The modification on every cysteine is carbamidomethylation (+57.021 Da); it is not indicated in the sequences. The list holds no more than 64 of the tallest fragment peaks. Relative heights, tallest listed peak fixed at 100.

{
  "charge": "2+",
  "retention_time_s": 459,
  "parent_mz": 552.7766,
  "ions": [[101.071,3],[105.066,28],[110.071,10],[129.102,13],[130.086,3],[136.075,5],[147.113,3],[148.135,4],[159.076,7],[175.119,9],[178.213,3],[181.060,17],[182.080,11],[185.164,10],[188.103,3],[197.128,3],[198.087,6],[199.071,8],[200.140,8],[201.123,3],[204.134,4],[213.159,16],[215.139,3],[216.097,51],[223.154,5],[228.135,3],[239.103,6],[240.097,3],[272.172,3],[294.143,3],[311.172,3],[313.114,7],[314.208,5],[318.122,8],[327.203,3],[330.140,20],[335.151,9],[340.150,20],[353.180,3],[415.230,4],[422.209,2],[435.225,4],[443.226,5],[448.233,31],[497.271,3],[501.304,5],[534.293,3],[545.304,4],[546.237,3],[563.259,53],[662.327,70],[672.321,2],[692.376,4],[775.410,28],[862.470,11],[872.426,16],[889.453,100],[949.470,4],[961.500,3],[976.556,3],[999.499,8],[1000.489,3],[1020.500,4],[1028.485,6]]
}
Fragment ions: 175.119 (y1), 335.151 (y2), 448.233 (y3), 563.259 (y4), 662.327 (y5), 775.410 (y6), 889.453 (y7), 216.097 (b2), 330.140 (b3), 443.226 (b4), 318.122 (y2-NH3), 546.237 (y4-NH3), 872.426 (y7-NH3), 999.499 (y8-H2O), 1000.489 (y8-NH3), 198.087 (b2-H2O), 199.071 (b2-NH3), 313.114 (b3-NH3), 188.103 (a2), 415.230 (a4), 185.164 (LV-CO internal), 200.140 (NL-CO internal), 213.159 (LV internal), 228.135 (NL internal), 327.203 (NLV internal), 101.071 (imm. Q)
Possible sequences: {"SQNLVDICR": 0.99}
Theoretical neutral mass: 1103.5393 Da
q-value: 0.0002
Observed mass: 1103.539 Da
Residues whose order the peaks leave open: S1-Q2

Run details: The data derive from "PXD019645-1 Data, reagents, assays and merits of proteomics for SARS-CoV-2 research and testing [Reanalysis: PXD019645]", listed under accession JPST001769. Digestion protease: trypsin. Analysis was carried out on Orbitrap Fusion Lumos.